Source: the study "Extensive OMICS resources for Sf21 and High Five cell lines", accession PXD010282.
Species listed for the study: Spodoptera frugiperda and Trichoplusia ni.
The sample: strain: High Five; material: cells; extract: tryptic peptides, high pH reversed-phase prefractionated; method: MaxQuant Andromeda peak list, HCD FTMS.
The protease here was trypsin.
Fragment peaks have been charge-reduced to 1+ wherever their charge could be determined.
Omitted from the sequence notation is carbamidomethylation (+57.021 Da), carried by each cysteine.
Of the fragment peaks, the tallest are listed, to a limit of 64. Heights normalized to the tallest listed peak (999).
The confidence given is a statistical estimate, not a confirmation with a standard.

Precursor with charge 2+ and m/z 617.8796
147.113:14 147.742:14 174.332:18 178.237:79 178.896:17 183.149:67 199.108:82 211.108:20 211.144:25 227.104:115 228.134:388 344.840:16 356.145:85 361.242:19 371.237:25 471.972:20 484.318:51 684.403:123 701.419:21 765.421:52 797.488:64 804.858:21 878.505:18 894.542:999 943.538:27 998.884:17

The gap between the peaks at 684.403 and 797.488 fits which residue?
The match is leucine or isoleucine (L/I): gap 113.085, residue mass 113.084.

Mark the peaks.
m/z 894.542: y8
m/z 228.134: b2
m/z 684.403: y6
m/z 183.149: internal IP-CO
m/z 797.488: y7
m/z 371.237: y3
m/z 211.144: internal IP
m/z 211.108: b2-NH3

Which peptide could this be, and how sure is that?
LNIPIAEIPVR
Reliability: 99%